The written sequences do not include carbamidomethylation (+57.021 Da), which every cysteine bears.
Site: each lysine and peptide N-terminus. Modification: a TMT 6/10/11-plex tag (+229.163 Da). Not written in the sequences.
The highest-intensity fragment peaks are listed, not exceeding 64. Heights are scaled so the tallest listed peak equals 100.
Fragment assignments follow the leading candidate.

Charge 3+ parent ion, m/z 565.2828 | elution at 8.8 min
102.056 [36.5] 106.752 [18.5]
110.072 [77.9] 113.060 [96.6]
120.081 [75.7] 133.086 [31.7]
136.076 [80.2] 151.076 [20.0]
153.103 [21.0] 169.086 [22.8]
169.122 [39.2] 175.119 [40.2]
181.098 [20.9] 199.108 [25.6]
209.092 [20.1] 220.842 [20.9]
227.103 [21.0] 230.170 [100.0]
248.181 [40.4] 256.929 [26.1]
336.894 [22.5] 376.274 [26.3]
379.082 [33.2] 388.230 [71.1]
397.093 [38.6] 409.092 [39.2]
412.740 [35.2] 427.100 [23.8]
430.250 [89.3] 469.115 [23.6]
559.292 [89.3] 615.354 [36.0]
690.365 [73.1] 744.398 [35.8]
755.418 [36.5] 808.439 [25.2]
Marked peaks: 175.119 y1 | 388.230 y4 | 615.354 y6 | 744.398 y7 | 430.250 b2 | 559.292 b3 | 755.418 b5-H3PO4 | 102.056 imm E | 230.170 cleaved tag
Ranked matches:
1. EAELT(+79.97)PENIAAAR [99%]
Chemical formula: C66[13C]4H118N18[15N]O27P
Precursor error: -1.2 ppm
Intensity explained: 35%
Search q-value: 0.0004
Neutral mass: 1692.827 Da
Order not fixed by the main ion series: E1-A2, L4-P6, N8-I9

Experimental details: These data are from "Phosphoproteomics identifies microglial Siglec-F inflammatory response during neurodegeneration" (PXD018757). Species of origin: Mus musculus. Recorded for this sample: method: TMT labelled, phosphopeptide enrichment, LC-MS/MS. Proteolysis was carried out with trypsin. Precursor fragmentation: HCD.